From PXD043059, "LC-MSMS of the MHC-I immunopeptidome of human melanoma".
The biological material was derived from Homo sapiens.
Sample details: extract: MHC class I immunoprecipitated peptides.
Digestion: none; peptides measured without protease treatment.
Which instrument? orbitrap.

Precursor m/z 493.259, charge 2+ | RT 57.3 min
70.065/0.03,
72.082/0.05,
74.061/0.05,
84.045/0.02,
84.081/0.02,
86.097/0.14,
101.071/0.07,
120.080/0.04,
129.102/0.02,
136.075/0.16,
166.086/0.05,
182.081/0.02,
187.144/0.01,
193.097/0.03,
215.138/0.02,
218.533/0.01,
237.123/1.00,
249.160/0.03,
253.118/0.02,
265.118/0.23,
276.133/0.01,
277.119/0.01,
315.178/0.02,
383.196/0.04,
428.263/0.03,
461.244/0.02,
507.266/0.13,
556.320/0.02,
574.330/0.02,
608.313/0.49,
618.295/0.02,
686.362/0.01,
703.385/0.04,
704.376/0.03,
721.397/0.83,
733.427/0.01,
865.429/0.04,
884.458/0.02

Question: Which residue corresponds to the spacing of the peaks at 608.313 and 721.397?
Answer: With a residue mass of 113.084, leucine or isoleucine (L/I) matches the gap of 113.084.

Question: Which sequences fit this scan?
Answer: TYLTGRQF (prob. 0.99)

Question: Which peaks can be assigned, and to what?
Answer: 74.061 = a1; 84.045 = imm Q-NH3; 86.097 = imm L/I; 101.071 = imm Q; 120.080 = imm F; 136.075 = imm Y; 166.086 = y1; 187.144 = int LT-CO; 215.138 = int LT; 237.123 = a2; 265.118 = b2; 276.133 = y2-H2O; 277.119 = y2-NH3; 315.178 = int TGR; 428.263 = int LTGR; 507.266 = y4; 608.313 = y5; 703.385 = y6-H2O; 704.376 = y6-NH3; 721.397 = y6; 884.458 = y7